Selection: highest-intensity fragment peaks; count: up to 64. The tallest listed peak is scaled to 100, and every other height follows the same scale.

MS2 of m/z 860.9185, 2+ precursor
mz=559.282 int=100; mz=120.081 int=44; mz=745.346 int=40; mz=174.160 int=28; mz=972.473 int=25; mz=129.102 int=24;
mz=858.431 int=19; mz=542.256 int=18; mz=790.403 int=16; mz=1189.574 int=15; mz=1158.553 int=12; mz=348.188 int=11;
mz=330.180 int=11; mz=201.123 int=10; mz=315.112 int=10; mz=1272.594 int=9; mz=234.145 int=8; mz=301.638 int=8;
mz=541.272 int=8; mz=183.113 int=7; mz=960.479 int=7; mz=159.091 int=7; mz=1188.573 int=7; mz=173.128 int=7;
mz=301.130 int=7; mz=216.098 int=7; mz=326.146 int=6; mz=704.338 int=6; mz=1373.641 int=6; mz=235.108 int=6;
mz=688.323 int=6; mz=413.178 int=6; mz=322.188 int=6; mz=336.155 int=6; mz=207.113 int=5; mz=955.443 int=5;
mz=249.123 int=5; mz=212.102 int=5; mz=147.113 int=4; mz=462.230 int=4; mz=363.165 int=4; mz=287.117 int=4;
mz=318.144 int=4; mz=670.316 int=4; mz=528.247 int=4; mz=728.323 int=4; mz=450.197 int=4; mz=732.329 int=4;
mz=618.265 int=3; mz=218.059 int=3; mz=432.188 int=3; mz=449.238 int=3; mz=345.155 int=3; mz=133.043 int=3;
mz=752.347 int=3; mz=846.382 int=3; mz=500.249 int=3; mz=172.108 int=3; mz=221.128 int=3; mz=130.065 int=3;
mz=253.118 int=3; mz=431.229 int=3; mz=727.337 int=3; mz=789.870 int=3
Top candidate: ISFTNWNLGEPNNSK - secure
Formula: C76H113N21O25; Monoisotopic mass: 1719.8216 Da; Precursor mass error: +0.5 ppm; Intensity explained: 78%; Bonds covered: 13 of 14; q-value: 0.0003; Measured neutral mass: 1719.822 Da
Fragment matches:
mz=559.282 int=100 y5; mz=120.081 int=44 F immonium; mz=745.346 int=40 y7; mz=174.160 int=28 unknown; mz=972.473 int=25 y9; mz=129.102 int=24 y1-H2O;
mz=858.431 int=19 y8; mz=542.256 int=18 y5-NH3; mz=790.403 int=16 unknown; mz=1189.574 int=15 unknown; mz=1158.553 int=12 y10; mz=348.188 int=11 b3;
mz=330.180 int=11 b3-H2O; mz=201.123 int=10 b2; mz=315.112 int=10 unknown; mz=1272.594 int=9 y11; mz=234.145 int=8 y2; mz=301.638 int=8 unknown;
mz=541.272 int=8 y5-H2O; mz=183.113 int=7 b2-H2O; mz=960.479 int=7 unknown; mz=159.091 int=7 W immonium; mz=1188.573 int=7 unknown; mz=173.128 int=7 a2;
mz=301.130 int=7 NW internal; mz=216.098 int=7 TN internal; mz=326.146 int=6 PNN internal; mz=704.338 int=6 unknown; mz=1373.641 int=6 b12; mz=235.108 int=6 SF internal;
mz=688.323 int=6 y6; mz=413.178 int=6 PNNS internal; mz=322.188 int=6 unknown; mz=336.155 int=6 SFT internal; mz=207.113 int=5 SF-CO internal; mz=955.443 int=5 y9-NH3;
mz=249.123 int=5 FT internal; mz=212.102 int=5 PN internal; mz=147.113 int=4 y1; mz=462.230 int=4 y4; mz=363.165 int=4 FTN internal; mz=287.117 int=4 unknown;
mz=318.144 int=4 SFT-H2O internal; mz=670.316 int=4 y6-H2O; mz=528.247 int=4 unknown; mz=728.323 int=4 y7-NH3; mz=450.197 int=4 SFTN internal; mz=732.329 int=4 b6-NH3;
mz=618.265 int=3 unknown; mz=218.059 int=3 unknown; mz=432.188 int=3 unknown; mz=449.238 int=3 b4; mz=345.155 int=3 FTN-H2O internal; mz=133.043 int=3 unknown;
mz=752.347 int=3 y13-NH3 2+; mz=846.382 int=3 b7-NH3; mz=500.249 int=3 unknown; mz=172.108 int=3 unknown; mz=221.128 int=3 FT-CO internal; mz=130.065 int=3 unknown;
mz=253.118 int=3 unknown; mz=431.229 int=3 b4-H2O; mz=727.337 int=3 y7-H2O; mz=789.870 int=3 unknown

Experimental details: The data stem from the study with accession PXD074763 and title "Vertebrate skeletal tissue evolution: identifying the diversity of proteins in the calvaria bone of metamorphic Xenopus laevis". The sample under study is from Xenopus laevis. Stage NF60 calvaria cleaned with collagenase/trypsin and dried, chondroitinase-treated, then extracted sequentially with 4 M guanidine (E1) and 0.5 M EDTA (E2). SP3 cleanup and trypsin digestion, reversed-phase nanoLC on UltiMate 3000 with Q Exactive HF-X, HCD. Conditions of this sample: material: calvaria bone (frontoparietal); time: stage NF60 (metamorphic tadpole). The protein sample was treated with trypsin for digestion. Fragmentation by HCD; spectra measured on Q Exactive HF-X.